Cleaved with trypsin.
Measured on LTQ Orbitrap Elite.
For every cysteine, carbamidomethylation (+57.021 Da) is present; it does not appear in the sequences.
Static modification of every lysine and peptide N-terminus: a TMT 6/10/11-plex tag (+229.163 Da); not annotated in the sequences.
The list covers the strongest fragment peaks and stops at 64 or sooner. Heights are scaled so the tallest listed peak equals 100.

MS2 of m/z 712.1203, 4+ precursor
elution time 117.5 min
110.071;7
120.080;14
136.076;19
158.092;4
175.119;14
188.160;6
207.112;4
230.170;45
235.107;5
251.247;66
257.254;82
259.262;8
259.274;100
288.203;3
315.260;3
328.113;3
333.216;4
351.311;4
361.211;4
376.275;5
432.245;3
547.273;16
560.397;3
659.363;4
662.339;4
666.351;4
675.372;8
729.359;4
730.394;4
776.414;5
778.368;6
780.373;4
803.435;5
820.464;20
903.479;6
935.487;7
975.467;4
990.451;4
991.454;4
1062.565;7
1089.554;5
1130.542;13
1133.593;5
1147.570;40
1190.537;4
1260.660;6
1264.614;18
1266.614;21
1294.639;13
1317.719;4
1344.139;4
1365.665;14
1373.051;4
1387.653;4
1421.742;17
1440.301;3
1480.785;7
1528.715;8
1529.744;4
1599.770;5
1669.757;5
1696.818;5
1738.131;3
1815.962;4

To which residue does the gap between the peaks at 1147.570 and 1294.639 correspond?
The observed gap, 147.069, agrees with the residue mass of phenylalanine (F), 147.068.

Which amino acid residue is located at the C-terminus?
Arginine [R].

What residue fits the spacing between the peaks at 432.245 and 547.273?
The two peaks differ by 115.028; this matches aspartate (D), residue mass 115.027.

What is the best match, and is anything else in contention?
* MADKDNIAYAFPDDGACKR | very high

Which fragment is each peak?
intact tag 230.170; y8+ 1147.570; y5+ 820.464; immonium Y 136.076; b3+ 547.273; y10+ 1365.665; y1+ 175.119; immonium F 120.080; y9+ 1294.639; y8-NH3+ 1130.542; y3-NH3+ 675.372; y6+ 935.487; b9+ 1480.785; b6+ 1133.593; y12+ 1599.770; y5-NH3+ 803.435; b10++ 776.414; b8+ 1317.719; b1+ 361.211; a1+ 333.216; y1-NH3+ 158.092; b8++ 659.363; b2+ 432.245; PDD internal 328.113

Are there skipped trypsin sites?
2 missed: after K4 and K18.

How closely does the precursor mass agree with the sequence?
The m/z calculates to 712.1200, so the error is +0.5 ppm.

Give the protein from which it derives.
Ribose-phosphate pyrophosphokinase (MGAL_10B001490, A0A8B6F652), residues 205 to 223.